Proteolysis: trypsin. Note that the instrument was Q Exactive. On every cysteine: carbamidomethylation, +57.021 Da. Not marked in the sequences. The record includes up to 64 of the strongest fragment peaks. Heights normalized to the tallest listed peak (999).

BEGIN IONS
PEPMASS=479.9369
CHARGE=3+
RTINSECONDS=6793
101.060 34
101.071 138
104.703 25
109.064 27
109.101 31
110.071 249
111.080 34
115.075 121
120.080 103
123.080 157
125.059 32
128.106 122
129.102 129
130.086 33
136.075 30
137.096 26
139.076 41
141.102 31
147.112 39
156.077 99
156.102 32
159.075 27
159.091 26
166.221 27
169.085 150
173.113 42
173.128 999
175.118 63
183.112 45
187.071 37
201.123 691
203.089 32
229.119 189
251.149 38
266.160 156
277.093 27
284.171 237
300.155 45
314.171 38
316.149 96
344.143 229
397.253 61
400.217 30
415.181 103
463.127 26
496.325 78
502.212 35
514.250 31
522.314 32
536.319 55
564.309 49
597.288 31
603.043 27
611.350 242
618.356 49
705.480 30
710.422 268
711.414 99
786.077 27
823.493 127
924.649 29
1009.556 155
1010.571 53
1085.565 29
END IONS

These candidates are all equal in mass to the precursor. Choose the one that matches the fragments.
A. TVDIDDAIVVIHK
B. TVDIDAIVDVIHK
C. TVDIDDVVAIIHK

B

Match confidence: 0.99
Matched peaks:
immonium H: 110.071
y1-18: 129.102
y1-17: 130.086
y1: 147.112
int(DA-28): 159.075
a2: 173.128
b2-18: 183.112
int(DA): 187.071
b2: 201.123
int(DI): 229.119
int(IH): 251.149
y2-18: 266.160
y2: 284.171
int(IDA): 300.155
int(VDV): 314.171
b3: 316.149
int(DID): 344.143
y3: 397.253
int(DIDA): 415.181
y4: 496.325
b6-18: 597.288
y5: 611.350
y6: 710.422
y7: 823.493
y9: 1009.556